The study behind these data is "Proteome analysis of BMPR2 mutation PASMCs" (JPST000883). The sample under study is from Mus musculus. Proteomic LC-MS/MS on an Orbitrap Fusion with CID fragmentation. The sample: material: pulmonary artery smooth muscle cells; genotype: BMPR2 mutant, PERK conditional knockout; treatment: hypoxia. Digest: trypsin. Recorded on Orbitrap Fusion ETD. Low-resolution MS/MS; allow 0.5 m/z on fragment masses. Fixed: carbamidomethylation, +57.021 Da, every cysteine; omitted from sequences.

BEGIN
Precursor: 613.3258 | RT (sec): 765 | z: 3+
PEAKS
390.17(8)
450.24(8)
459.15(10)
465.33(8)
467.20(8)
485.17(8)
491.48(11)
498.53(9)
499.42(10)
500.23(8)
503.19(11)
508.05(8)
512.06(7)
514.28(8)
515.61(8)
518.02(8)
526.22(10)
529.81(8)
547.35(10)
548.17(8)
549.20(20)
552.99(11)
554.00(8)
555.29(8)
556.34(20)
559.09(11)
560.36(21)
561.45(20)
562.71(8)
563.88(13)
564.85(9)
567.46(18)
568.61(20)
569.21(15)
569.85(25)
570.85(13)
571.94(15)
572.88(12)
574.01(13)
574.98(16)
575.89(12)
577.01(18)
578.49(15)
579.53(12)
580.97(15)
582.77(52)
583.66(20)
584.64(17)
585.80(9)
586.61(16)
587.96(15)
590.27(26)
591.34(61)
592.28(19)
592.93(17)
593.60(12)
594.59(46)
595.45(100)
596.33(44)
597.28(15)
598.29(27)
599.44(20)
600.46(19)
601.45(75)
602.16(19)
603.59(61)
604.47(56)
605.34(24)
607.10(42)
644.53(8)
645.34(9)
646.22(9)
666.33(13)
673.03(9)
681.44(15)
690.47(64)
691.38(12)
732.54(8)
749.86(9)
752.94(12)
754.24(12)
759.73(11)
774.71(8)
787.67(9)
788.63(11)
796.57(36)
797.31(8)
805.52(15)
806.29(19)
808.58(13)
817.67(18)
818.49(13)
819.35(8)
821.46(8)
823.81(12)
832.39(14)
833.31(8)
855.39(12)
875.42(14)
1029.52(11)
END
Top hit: SSQRPPRGPPSSTLGASR (prob. 99%)
PTMs: none
Elemental formula: C75H128N28O26
Precursor mass error: +0.1 ppm
Bond coverage: 7 of 17
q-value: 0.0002
Source protein: Myosin IF (Myo1f, Q8CG29)
Location: 976-993
Measured neutral mass: 1836.956 Da
Order taken from the database: S1-R4, G8-P9, P10-T13, G15-R18
Marked peaks: 390.17 = y4; 459.15 = b4; 485.17 = y5-H2O; 503.19 = y5; 556.34 = b5; 593.60 = y12²⁺; 690.47 = y14²⁺; 832.39 = b17²⁺ or y16²⁺; 875.42 = y9; 1029.52 = y11